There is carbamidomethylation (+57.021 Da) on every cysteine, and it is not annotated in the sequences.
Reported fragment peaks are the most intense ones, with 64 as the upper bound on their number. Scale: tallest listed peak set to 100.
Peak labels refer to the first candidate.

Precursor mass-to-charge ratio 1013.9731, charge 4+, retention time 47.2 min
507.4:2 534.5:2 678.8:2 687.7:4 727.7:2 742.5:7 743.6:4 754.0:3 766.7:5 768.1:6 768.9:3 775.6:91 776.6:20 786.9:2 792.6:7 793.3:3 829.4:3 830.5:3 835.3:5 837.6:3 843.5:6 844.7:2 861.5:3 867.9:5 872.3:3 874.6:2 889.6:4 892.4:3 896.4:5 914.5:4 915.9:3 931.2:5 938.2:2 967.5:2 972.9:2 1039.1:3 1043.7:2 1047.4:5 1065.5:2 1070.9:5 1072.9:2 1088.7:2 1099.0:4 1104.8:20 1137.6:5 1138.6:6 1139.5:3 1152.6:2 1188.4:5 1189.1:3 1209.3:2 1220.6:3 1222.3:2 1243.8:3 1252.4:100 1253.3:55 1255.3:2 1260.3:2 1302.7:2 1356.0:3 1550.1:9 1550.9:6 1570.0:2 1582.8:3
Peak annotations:
y6 742.5
y7 843.5
y8 914.5
y9 1043.7
y14 1550.1
y14 2+ 775.6
b21 2+ 1138.6
b23 2+ 1252.4
b15-NH3 1582.8
y6 isotope 743.6
y7 isotope 844.7
y14 isotope 1550.9
Sequence: SLPM[Oxidation]DHPDSSQHGPPFEGQSQVQPPPSQEATPLQQEK with an M+1 precursor [85%]
Modifications: oxidation on M4 | Formula: C173H263N49O62S | Intensity explained: 49% | Protein: Extracellular matrix protein 1 (ECM1, Q16610) | Residues: 54-90 | Species: Homo sapiens

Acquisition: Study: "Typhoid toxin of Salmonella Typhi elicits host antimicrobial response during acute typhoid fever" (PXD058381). organism=Homo sapiens. Experimental condition: material: blood plasma, immunodepleted of 14 abundant proteins. Proteins were proteolysed with trypsin. The mass spectrometer used was LTQ Orbitrap Elite, with CID as the fragmentation method. Fragment m/z values are accurate only to about 0.5.